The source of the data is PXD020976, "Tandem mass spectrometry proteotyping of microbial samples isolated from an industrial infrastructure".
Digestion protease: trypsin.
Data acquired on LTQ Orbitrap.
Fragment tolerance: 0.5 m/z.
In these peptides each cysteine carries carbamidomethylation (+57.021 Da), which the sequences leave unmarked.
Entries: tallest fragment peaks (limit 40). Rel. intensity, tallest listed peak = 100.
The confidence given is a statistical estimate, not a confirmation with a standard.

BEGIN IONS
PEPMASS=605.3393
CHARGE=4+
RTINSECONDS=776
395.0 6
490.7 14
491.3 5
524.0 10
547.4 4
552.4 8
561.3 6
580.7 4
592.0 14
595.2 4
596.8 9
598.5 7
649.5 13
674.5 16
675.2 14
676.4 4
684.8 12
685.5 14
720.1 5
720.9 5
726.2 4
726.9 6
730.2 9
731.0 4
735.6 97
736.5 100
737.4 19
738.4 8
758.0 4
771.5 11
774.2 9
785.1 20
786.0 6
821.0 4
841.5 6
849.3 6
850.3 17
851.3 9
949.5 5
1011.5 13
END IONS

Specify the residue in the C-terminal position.
K (lysine).

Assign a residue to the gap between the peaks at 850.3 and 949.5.
The residue matching the gap of 99.2 is valine (V), residue mass 99.1.

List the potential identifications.
VLGKPIELVTADHQNKADIAASK (near certain, 99%)

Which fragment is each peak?
490.7 = y14³⁺, 592.0 = y11²⁺, 649.5 = y12²⁺, 674.5 = y19³⁺, 675.2 = y7, 676.4 = y7 M+1, 684.8 = y13²⁺, 735.6 = y14²⁺, 736.5 = y21³⁺, 785.1 = y15²⁺, 841.5 = y16²⁺, 850.3 = b8, 851.3 = b8 M+1, 949.5 = b9, 1011.5 = y19²⁺